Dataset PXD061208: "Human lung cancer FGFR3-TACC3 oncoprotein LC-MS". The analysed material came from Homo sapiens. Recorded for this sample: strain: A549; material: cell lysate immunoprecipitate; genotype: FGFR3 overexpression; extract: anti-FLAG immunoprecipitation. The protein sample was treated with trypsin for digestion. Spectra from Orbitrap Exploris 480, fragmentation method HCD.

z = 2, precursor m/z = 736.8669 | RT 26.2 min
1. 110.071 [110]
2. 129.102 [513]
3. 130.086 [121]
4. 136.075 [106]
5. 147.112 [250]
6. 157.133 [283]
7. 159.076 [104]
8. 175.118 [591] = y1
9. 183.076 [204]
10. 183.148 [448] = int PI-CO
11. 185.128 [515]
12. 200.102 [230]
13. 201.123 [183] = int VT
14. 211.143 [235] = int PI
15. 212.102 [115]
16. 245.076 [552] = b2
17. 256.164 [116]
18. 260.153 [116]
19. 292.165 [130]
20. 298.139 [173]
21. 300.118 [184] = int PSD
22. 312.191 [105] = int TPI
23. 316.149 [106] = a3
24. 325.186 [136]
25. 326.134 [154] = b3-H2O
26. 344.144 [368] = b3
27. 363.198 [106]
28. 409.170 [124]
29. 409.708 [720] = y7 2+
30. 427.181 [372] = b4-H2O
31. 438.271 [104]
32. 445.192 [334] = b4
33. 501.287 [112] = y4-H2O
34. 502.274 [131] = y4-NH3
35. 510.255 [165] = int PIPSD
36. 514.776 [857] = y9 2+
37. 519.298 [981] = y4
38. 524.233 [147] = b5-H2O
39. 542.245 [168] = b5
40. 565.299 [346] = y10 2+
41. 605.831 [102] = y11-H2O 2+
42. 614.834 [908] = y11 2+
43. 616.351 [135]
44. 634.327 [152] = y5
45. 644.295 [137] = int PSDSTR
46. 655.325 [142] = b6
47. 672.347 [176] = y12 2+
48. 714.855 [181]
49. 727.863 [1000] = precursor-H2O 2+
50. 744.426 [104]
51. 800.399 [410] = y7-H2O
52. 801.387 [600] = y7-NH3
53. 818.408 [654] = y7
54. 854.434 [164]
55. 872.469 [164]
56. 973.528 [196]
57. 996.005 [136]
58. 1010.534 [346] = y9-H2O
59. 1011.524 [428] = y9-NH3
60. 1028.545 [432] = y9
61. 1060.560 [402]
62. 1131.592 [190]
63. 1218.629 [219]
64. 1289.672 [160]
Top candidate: EDVTPIPSDSTRR, probability 99%
PTMs: none
Bond coverage: 9 of 12
Source protein: Small ribosomal subunit protein uS11 (RPS14, P62263)
Location: 130-142
Species: Homo sapiens
Termini: one end was not made by the enzyme
Order not fixed by the main ion series: P7-S8, S10-R12